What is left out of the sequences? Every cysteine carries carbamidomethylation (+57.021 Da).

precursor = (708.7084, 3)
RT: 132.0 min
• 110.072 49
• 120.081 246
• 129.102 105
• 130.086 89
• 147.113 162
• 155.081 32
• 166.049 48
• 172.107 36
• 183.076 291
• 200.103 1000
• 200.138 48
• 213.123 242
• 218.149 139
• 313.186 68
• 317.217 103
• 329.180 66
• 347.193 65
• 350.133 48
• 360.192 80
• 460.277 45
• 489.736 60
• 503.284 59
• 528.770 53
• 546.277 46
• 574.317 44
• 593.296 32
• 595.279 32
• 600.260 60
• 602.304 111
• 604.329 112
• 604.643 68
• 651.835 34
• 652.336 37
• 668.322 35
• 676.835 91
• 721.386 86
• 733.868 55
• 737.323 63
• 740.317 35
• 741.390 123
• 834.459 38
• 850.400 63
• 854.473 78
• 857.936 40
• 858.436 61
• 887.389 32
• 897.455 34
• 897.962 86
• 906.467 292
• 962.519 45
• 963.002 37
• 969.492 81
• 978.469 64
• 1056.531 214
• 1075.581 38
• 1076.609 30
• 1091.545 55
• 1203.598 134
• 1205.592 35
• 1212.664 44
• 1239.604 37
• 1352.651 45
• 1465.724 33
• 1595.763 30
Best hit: AQIPGTTQDHLQIFNIEAK - high
Modifications: none
Molecular formula: C94H150N26O30
Error: +1.1 ppm
Share of listed intensity explained: 58%
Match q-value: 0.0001
Residues the ladder does not order: A1-Q2, G5-D9, H10-L11
Assigned peaks: 200.103 [b2]; 906.467 [y16^2+]; 183.076 [b2-NH3]; 120.081 [F immonium]; 147.113 [y1]; 218.149 [y2]; 129.102 [y1-H2O]; 130.086 [y1-NH3]; 721.386 [y6]; 897.962 [y16-NH3^2+]; 313.186 [b3]; 604.643 [y16^3+]; 329.180 [y3-H2O]; 347.193 [y3]; 858.436 [y15^2+ M+1]; 600.260 [internal-PGTTQD]; 110.072 [H immonium]; 200.138 [y2-H2O]; 962.519 [y8]; 460.277 [y4]; 1212.664 [y10]; 574.317 [y5]; 857.936 [y15^2+]; 834.459 [y7]; 652.336 [b7-NH3]; 963.002 [y17^2+]; 172.107 [a2]; 897.455 [y16-H2O^2+]; 155.081 [internal-PG]

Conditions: Digested with trypsin. Instrument = Q Exactive.